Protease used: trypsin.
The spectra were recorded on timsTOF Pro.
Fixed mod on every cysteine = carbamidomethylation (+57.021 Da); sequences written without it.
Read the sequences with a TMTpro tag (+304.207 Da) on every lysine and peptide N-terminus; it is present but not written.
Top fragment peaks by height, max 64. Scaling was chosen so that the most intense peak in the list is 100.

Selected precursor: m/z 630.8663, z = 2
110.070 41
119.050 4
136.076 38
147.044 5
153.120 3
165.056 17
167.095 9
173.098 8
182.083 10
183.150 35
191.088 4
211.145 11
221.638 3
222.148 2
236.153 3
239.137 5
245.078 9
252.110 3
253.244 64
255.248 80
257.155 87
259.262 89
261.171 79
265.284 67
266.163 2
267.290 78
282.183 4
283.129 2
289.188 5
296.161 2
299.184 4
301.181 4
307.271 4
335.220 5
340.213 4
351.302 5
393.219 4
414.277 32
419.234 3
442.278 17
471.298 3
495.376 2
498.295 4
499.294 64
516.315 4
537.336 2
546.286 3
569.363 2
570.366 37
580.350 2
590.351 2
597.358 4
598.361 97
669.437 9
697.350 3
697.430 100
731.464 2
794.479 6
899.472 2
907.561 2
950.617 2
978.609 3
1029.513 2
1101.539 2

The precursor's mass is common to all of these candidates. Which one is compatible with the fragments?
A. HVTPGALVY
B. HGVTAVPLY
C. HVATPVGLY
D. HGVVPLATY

Answer: D

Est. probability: 0.99
Fragment assignments:
* 110.070 = H immonium
* 136.076 = Y immonium
* 182.083 = y1
* 282.183 = internal PLA
* 283.129 = y2
* 340.213 = b4-H2O(2+)
* 414.277 = a1
* 442.278 = b1
* 471.298 = a2
* 499.294 = b2
* 546.286 = y5-H2O
* 570.366 = a3
* 580.350 = b3-H2O
* 598.361 = b3
* 669.437 = a4
* 697.430 = b4
* 794.479 = b5
* 907.561 = b6
* 978.609 = b7